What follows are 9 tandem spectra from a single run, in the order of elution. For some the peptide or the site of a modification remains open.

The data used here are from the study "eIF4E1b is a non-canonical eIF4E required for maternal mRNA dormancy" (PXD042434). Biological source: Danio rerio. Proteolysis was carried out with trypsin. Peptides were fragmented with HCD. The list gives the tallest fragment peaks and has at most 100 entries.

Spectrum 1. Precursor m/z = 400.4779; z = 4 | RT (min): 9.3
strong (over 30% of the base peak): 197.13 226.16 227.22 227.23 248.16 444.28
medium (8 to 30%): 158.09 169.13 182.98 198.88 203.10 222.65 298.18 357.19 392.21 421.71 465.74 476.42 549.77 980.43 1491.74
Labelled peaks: y2 +TK = 248.16 | y4 +PV = 444.28 | y4++ = 222.65 | b8++ = 465.74 | b6-NH3++ = 357.19 | b7-NH3++ = 421.71 | internal PVT = 298.18
Call: RKTENTEAPKPVTK - 0.60

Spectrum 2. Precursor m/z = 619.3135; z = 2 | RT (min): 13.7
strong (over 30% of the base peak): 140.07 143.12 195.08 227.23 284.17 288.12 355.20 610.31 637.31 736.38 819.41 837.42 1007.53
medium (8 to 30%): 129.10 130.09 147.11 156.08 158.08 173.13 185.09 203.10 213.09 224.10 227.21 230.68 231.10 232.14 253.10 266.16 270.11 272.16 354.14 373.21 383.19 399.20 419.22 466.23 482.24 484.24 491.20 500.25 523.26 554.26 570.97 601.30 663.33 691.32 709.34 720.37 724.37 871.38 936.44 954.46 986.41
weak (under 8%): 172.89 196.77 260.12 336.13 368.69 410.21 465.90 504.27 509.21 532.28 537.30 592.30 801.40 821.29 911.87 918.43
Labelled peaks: y1 +K = 147.11 | y2 +H = 284.17 | y3 +D = 399.20 | y4 +T = 500.25 | y5 +H = 637.31 | y6 +V = 736.38 | y6++ = 368.69 | y7 +T = 837.42 | y7++ = 419.22 | y9 +GI = 1007.53 | y9++ = 504.27 | b2 +ET = 231.10 | b3 +G = 288.12 | b9 = 954.46 | y1-H2O = 129.10 | y1-NH3 = 130.09 | y2-H2O = 266.16 | y4-H2O = 482.24 | y7-H2O = 819.41 | y7-H2O++ = 410.21 | b2-H2O = 213.09 | b3-H2O = 270.11 | b4-H2O = 383.19 | b5-H2O = 484.24 | b7-H2O = 720.37 | b9-H2O = 936.44 | a2 = 203.10 | a3 = 260.12 | p-H2O++ = 610.31 | internal DH = 253.10 | internal TGI = 272.16 | internal HTD-H2O = 336.13 | internal HTD = 354.14 | internal TGIT = 373.21 | internal HTDH = 491.20
Call: ETGITVHTDHK - 0.99
Calculated monoisotopic mass: 1236.6099 Da
Matched intensity: 60%
Stretches of unproven order: E1-T2

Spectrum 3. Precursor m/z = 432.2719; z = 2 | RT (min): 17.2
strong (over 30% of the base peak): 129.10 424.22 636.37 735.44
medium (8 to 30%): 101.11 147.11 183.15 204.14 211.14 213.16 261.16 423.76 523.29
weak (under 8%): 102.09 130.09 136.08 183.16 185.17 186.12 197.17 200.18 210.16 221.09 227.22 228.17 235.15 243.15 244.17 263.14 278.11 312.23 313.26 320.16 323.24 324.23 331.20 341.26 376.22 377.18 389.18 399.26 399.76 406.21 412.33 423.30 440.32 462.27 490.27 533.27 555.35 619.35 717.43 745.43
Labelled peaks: y1 +K = 147.11 | y2 +G = 204.14 | y3 +G = 261.16 | y4 +Y = 424.22 | y5 +V = 523.29 | y6 +I = 636.37 | y7 +V = 735.44 | b2 +KV = 228.17 | b3 +I = 341.26 | b4 +V = 440.32 | b7 +YGG = 717.43 | y1-H2O = 129.10 | y1-NH3 = 130.09 | y2-H2O = 186.12 | y3-H2O = 243.15 | y4-H2O = 406.21 | y6-NH3 = 619.35 | b2-H2O = 210.16 | b2-NH3 = 211.14 | b3-H2O = 323.24 | b3-NH3 = 324.23 | b4-NH3 = 423.30 | a1 = 101.11 | a2 = 200.18 | a3 = 313.26 | a4 = 412.33 | p-NH3++ = 423.76 | internal VI-CO = 185.17 | internal VI = 213.16 | internal YG = 221.09 | internal VY-CO = 235.15 | internal VY = 263.14 | internal YGG = 278.11 | internal VIV = 312.23 | internal VYG = 320.16 | internal IVY = 376.22 | internal VYGG = 377.18 | immonium Y = 136.08
Call: KVIVYGGK - 0.99
Calculated monoisotopic mass: 862.5276 Da
Matched intensity: 90%
Stretches of unproven order: none

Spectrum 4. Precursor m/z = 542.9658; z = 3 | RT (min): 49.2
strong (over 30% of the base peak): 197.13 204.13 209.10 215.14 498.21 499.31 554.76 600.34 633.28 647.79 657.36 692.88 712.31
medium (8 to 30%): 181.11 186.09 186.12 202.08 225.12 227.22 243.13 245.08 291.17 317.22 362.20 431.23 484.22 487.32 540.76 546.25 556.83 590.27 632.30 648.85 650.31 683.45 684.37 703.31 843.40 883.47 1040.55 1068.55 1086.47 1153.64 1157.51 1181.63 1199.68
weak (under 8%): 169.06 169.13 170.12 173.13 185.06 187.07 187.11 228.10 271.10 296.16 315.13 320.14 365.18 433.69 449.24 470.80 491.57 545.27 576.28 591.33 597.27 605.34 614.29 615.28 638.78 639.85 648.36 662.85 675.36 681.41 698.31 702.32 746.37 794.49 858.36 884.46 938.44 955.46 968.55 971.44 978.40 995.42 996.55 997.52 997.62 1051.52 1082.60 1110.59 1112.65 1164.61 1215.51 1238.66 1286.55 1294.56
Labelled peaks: y2 +GK = 204.13 | y3 +L = 317.22 | y5 +GL = 487.32 | y7 +PV = 683.45 | y9++ +TR = 470.80 | y10 +G = 997.62 | y10++ = 499.31 | y11 +D = 1112.65 | y11++ = 556.83 | y12 +S = 1199.68 | y12++ = 600.34 | y13++ +N = 657.36 | y14++ +A = 692.88 | b2 +EI = 243.13 | y2-H2O = 186.12 | y2-NH3 = 187.11 | y12-H2O++ = 591.33 | y13-H2O++ = 648.36 | y13-NH3++ = 648.85 | y14-NH3++ = 684.37 | b2-H2O = 225.12 | b3-H2O = 296.16 | a2 = 215.14
Call: EIANSDGTRPVGLLGK - 0.99
Calculated monoisotopic mass: 1625.8737 Da
Matched intensity: 38%
Stretches of unproven order: E1-I2, T8-R9, P10-V11, G12-L13, G15-K16

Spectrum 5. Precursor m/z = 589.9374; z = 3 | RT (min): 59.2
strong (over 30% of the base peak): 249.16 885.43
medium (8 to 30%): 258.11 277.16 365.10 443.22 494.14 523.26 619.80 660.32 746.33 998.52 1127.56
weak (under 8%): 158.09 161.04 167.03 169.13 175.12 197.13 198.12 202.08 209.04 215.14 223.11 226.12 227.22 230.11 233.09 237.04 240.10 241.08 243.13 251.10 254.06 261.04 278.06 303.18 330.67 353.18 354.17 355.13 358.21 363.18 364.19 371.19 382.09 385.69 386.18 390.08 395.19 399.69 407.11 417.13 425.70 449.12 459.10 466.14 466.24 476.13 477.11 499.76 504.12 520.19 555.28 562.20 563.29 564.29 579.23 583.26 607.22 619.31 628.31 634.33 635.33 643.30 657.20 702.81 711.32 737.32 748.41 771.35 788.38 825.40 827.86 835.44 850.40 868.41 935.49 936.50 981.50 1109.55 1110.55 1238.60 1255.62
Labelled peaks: y1 +R = 175.12 | y2 +Q = 303.18 | y3 +Y = 466.24 | y4 +G = 523.26 | y5 +H = 660.32 | y5++ = 330.67 | y6 +Q = 788.38 | y7 +P = 885.43 | y7++ = 443.22 | y8 +L = 998.52 | y8++ = 499.76 | y9 +E = 1127.56 | y9++ = 564.29 | y10 +Q = 1255.62 | y10++ = 628.31 | y11++ +C[+45.9877] = 702.81 | y12++ +S = 746.33 | y13++ +Y = 827.86 | b2 +LY = 277.16 | b3 +S = 364.19 | y1-NH3 = 158.09 | y5-NH3 = 643.30 | y6-NH3 = 771.35 | y6-NH3++ = 386.18 | y7-NH3 = 868.41 | y8-NH3 = 981.50 | y9-H2O = 1109.55 | y9-H2O++ = 555.28 | y10-NH3 = 1238.60 | y10-H2O++ = 619.31 | y10-NH3++ = 619.80 | y12-H2O++ = 737.32 | a2 = 249.16 | internal PQ-CO = 198.12 | internal SC[+45.9877]-CO = 209.04 | internal EL-CO = 215.14 | internal YS-CO = 223.11 | internal PQ = 226.12 | internal QE-CO = 230.11 | internal YS-H2O = 233.09 | internal SC[+45.9877] = 237.04 | internal QE-H2O = 240.10 | internal EL = 243.13 | internal YS = 251.10 | internal QE = 258.11 | internal C[+45.9877]Q = 278.06 | internal QEL-H2O = 353.18 | internal PQH = 363.18 | internal SC[+45.9877]Q = 365.10 | internal QEL = 371.19 | internal C[+45.9877]QE = 407.11 | internal SC[+45.9877]QE = 494.14 | internal C[+45.9877]QEL = 520.19 | internal PQHGY = 583.26 | internal PQHGYQ = 711.32 | y9-H2O isotope = 1110.55
Call: LYSC[+45.9877]QELPQHGYQR - 0.90

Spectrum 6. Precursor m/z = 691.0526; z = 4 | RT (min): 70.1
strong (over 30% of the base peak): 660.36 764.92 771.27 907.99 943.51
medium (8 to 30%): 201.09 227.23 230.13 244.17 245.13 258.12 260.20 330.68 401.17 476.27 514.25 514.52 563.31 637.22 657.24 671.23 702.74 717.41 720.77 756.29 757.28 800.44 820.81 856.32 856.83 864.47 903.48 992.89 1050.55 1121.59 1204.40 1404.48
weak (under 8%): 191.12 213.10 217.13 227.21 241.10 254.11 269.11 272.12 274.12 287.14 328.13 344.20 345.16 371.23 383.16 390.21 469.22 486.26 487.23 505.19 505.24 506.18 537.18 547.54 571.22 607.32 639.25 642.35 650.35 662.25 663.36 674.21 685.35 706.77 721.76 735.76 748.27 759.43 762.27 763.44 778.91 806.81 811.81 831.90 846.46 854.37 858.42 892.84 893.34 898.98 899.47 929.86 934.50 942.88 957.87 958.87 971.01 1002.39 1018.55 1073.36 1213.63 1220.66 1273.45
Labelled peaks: y2 +LK = 260.20 | y4 +SE = 476.27 | y5 +S = 563.31 | y6 +P = 660.36 | y6++ = 330.68 | y7 +V = 759.43 | y8 +S = 846.46 | y9 +G = 903.48 | y10 +F = 1050.55 | y11 +A = 1121.59 | y12 +V = 1220.66 | y23+++ = 854.37 | b2 +AE = 201.09 | b9++ = 506.18 | b11++ +FD = 637.22 | b12 +M = 1404.48 | b12++ = 702.74 | b13++ +H = 771.27 | b13+++ = 514.52 | b14++ +V = 820.81 | b14+++ = 547.54 | b15++ +A = 856.32 | b15+++ = 571.22 | b16++ +F = 929.86 | b17+++ +G = 639.25 | y3-H2O = 371.23 | y4-NH3++ = 230.13 | y6-H2O = 642.35 | b13-H2O++ = 762.27 | b14-H2O++ = 811.81 | b18-H2O++ = 992.89 | internal PSS-H2O = 254.11 | internal MH = 269.11 | internal PSS = 272.12 | internal PSSE = 401.17 | internal PSSEL = 514.25 | b15++ isotope = 856.83
Call: AEGSC[+45.9877]HQDHFDMHVAFGSVPSSELK - 0.90

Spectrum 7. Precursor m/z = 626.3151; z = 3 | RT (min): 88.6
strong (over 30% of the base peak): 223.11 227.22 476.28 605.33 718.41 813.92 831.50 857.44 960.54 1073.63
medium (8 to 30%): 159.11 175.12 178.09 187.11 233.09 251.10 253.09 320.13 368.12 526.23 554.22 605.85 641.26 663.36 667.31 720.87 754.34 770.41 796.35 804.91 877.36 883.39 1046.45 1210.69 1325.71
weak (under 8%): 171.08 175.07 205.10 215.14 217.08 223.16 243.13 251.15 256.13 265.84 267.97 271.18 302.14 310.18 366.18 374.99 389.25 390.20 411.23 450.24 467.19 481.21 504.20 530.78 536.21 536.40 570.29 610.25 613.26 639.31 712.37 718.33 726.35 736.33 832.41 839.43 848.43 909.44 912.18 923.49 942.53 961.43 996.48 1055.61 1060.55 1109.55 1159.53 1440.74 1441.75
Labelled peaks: y1 +R = 175.12 | y3 +TL = 389.25 | y4 +S = 476.28 | y5 +E = 605.33 | y6 +L = 718.41 | y7 +I = 831.50 | y8 +E = 960.54 | y9 +L = 1073.63 | y10 +H = 1210.69 | y10++ = 605.85 | y11 +D = 1325.71 | y11++ = 663.36 | y12 +D = 1440.74 | y12++ = 720.87 | y13++ +V = 770.41 | y14++ +S = 813.92 | y15++ +S = 857.44 | b2 +YS = 251.10 | b9 = 1046.45 | b10 +I = 1159.53 | y2-NH3 = 271.18 | y8-H2O = 942.53 | y9-H2O = 1055.61 | y14-H2O++ = 804.91 | y15-H2O++ = 848.43 | b2-H2O = 233.09 | b3-H2O = 320.13 | a2 = 223.11 | internal SV-CO = 159.11 | internal SS = 175.07 | internal SV = 187.11 | internal TL = 215.14 | internal ES = 217.08 | internal HL-CO = 223.16 | internal LE = 243.13 | internal HL = 251.15 | internal DH = 253.09 | internal SVD = 302.14 | internal DHL = 366.18 | internal DDH = 368.12 | internal VDDH = 467.19 | internal DDHL = 481.21 | y12 isotope = 1441.75
Call: YSSVDDHLEILESTLR - 0.99
Calculated monoisotopic mass: 1875.9214 Da
Matched intensity: 73%
Stretches of unproven order: T14-L15

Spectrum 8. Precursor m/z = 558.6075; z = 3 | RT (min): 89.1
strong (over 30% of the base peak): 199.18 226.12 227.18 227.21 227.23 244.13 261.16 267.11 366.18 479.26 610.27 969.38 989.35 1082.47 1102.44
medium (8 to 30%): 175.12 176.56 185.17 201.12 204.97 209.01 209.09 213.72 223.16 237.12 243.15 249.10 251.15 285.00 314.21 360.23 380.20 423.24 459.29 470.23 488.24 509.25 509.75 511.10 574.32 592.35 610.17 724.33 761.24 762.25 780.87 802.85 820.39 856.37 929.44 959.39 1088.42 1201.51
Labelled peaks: y2 +NK = 261.16 | y3 +V = 360.23 | y4 +V = 459.29 | y5 +D = 574.32 | y7 +DM = 820.39 | y8 +C[+45.9877] = 969.38 | y9 +L = 1082.47 | y10++ +H = 610.27 | y12++ +VE = 724.33 | y13++ +L = 780.87 | b2 +IL = 227.18 | b5 +VEH = 592.35 | y2-H2O = 243.15 | y2-NH3 = 244.13 | y10-H2O = 1201.51 | a2 = 199.18 | internal HL-CO = 223.16 | internal EH-H2O = 249.10 | internal HL = 251.15 | internal EH = 267.11 | internal VEH = 366.18 | internal EHL = 380.20 | internal LVEH = 479.26 | internal C[+45.9877]DMD = 511.10
Call: ILVEHLC[+45.9877]DMDVVNK - 0.90

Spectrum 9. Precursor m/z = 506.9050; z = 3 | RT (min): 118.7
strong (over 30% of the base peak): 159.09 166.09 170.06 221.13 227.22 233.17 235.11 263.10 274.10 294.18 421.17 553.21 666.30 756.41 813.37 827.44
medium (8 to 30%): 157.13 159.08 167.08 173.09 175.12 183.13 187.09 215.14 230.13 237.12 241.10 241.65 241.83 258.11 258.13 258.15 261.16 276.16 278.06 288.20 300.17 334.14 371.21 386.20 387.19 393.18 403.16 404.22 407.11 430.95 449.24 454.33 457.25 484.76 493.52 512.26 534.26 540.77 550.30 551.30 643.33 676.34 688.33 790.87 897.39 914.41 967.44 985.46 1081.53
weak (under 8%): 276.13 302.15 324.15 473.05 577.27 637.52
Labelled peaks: y2 +EK = 276.16 | y3 +Q = 404.22 | y4 +C[+45.9877] = 553.21 | y5 +L = 666.30 | y6 +F = 813.37 | y7 +T = 914.41 | y8 +A = 985.46 | b2 +SA = 159.08 | b3 +D = 274.10 | b4 +F = 421.17 | b5 +I = 534.26 | y2-H2O = 258.15 | y3-H2O = 386.20 | y3-NH3 = 387.19 | y7-NH3 = 897.39 | y8-H2O = 967.44 | y9-H2O++ = 540.77 | b4-H2O = 403.16 | b7-H2O = 688.33 | a4 = 393.18 | internal ADF = 334.14 | internal C[+45.9877]QE = 407.11
Call: SADFIATFLC[+45.9877]QEK - 0.90
Apparently also in the isolation window: WALWYFK (2+), giving b2 = 258.13 | y2 = 294.18 | b3 = 371.21 | y3 = 457.25 | y4 = 643.33 | y5 = 756.41 | y6 = 827.44